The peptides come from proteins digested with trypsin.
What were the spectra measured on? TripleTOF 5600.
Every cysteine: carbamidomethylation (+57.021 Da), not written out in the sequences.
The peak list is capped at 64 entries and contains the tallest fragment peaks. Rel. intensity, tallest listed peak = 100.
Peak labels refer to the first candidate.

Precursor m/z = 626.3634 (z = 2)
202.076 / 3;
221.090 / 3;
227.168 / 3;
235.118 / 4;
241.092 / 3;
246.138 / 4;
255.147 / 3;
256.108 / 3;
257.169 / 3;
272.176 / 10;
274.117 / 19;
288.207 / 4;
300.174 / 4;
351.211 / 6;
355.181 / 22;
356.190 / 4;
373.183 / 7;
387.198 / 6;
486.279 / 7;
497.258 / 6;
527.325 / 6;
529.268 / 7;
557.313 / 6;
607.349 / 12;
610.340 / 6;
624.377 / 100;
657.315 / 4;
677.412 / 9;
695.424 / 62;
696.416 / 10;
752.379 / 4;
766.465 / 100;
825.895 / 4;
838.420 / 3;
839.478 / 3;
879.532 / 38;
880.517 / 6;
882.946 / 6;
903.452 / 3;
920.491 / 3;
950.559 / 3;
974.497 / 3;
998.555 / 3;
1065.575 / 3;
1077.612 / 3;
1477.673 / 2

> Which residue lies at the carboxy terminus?
R (arginine).

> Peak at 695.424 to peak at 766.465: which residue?
The match is alanine (A): gap 71.041, residue mass 71.037.

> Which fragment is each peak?
y5 (527.325); y6 (624.377); y7 (695.424); y8 (766.465); y9 (879.532); b3 (373.183); b4 (486.279); b5 (557.313); b11 (1077.612); y6-NH3 (607.349); b3-H2O (355.181); b6-H2O (610.340); internal WL-CO (272.176); internal WL (300.174)

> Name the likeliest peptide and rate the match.
1. VSWLAAPGPVVR, probability 0.99

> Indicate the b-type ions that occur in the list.
b3, b4, b5 and b11.

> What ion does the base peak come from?
The peak at m/z 766.465 belongs to y8, i.e. the last 8 residues (AAPGPVVR), charge 1+.

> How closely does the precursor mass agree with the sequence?
The error is -1.0 ppm, given a calculated m/z of 626.3640.